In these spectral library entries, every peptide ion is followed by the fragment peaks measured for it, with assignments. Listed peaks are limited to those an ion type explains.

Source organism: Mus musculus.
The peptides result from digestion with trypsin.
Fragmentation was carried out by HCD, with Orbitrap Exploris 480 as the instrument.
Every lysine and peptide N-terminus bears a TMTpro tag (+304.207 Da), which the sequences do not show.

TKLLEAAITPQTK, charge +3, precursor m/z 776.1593
[1335.855,15](b7)  [1264.816,14](b6)  [1193.777,14](b5)  [1064.735,6](b4)  [951.651,8](b3)
[878.529,28](y5)  [838.567,6](b2)  [759.471,6](y4-18)  [724.972,14](b8(2+))  [680.427,18](y3)
[668.430,97](b7(2+))  [663.401,9](y3-17)  [632.911,100](b6(2+))  [597.393,64](b5(2+))  [552.369,53](y2)
[532.871,28](b4(2+))  [476.328,22](b3(2+))  [451.320,37](y1)  [419.787,10](b2(2+))  [406.262,6](b1)
[389.244,10](y4(2+))  [380.730,7](y4-17(2+))  [327.166,6](int. TPQ)  [305.214,14](whole tag)  [226.119,16](int. PQ)
Posterior probability: 99%

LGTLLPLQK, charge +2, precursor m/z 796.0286
[902.604,12](y5)  [802.539,59](b5)  [789.519,100](y4)  [774.545,8](a5)  [692.465,6](y3)
[689.454,63](b4)  [671.444,14](b4-18)  [661.459,16](a4)  [579.381,18](y2)  [576.370,44](b3)
[562.353,8](y2-17)  [558.360,7](b3-18)  [548.375,11](a3)  [475.321,15](b2)  [451.321,51](y1)
[418.299,59](b1)  [390.304,29](a1)  [305.215,41](whole tag)
Posterior probability: 99%

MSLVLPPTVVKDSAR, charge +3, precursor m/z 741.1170
[1486.895,16](y11)  [1373.810,100](y10)  [1356.787,9](y10-17)  [1276.757,32](y9)  [979.589,8](y6)
[848.526,48](b5)  [735.441,93](b4)  [734.437,7](int. VKDS)  [707.447,12](a4)  [687.409,48](y10(2+))
[638.883,8](y9(2+))  [636.373,80](b3)  [618.362,12](b3-18)  [608.378,12](a3)  [523.288,32](b2)
[505.277,7](b2-18)  [448.216,8](y4)  [436.256,27](b1)  [408.260,8](a1)  [333.188,92](y3)
[305.214,24](whole tag)  [300.192,7](int. SLV)  [175.119,26](y1)  [158.093,7](y1-17)
Posterior probability: 99%

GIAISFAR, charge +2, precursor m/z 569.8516
[746.475,26](b5)  [659.444,23](b4)  [546.357,31](b3)  [475.321,19](b2)  [305.214,72](whole tag)
[229.130,18](y2-17)  [175.119,100](y1)  [158.093,20](y1-17)  [120.081,82](immonium F)
Posterior probability: 98%

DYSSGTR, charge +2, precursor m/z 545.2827
[814.392,8](b5)  [757.371,6](b4)  [739.363,2](b4-18)  [670.316,100](y6)  [652.305,5](y6-18)
[583.305,7](b2)  [536.275,5](p-18(2+))  [507.253,5](y5)  [420.242,14](b1)  [420.221,5](y4)
[403.194,5](y4-17)  [333.188,5](y3)  [316.161,7](y3-17)  [276.167,3](y2)  [259.140,4](y2-17)
[175.119,34](y1)  [159.077,3](int. GT)  [158.093,15](y1-17)  [136.076,13](immonium Y)  [112.087,7](immonium R-17)
Posterior probability: 99%

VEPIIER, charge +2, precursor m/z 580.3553
[743.465,30](b4)  [715.470,12](a4)  [630.380,10](b3)  [627.384,90](y5)  [610.357,15](y5-17)
[533.327,51](b2)  [505.331,11](a2)  [453.272,10](int. EPII)  [404.284,21](b1)  [400.219,11](y3-17)
[376.289,9](a1)  [324.229,9](int. PII)  [305.215,21](whole tag)  [287.135,9](y2-17)  [175.119,100](y1)
[158.093,11](y1-17)  [112.087,10](immonium R-17)
Posterior probability: 98%